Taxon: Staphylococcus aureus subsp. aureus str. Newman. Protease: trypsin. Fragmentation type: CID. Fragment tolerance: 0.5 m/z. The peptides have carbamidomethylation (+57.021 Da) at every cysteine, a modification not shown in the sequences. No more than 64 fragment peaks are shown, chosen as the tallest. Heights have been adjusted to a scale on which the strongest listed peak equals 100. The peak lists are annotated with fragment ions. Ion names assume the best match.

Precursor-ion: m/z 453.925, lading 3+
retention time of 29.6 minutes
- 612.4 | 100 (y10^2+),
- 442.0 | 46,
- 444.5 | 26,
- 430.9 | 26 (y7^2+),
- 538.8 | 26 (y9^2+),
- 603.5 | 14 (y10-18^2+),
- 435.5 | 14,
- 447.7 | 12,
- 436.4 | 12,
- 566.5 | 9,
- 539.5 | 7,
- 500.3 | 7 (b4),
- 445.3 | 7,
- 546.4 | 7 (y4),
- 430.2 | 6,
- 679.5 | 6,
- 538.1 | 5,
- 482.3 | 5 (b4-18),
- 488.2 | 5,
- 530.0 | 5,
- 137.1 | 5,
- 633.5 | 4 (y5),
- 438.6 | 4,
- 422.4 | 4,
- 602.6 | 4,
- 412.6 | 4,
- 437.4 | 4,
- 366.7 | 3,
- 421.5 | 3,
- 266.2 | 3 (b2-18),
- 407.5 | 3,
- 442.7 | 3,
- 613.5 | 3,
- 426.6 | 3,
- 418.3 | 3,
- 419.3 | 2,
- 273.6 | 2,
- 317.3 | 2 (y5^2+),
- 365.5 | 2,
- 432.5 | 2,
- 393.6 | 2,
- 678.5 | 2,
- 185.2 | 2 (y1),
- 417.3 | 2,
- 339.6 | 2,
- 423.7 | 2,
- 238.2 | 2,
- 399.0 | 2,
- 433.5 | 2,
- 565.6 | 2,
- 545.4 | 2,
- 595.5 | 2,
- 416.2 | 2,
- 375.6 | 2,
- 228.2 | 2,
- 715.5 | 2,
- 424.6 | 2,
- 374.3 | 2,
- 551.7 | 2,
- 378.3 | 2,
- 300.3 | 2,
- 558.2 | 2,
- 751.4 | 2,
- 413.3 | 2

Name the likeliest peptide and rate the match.
K(+8)FTDLNSPQK(+8)R(+10) (99%)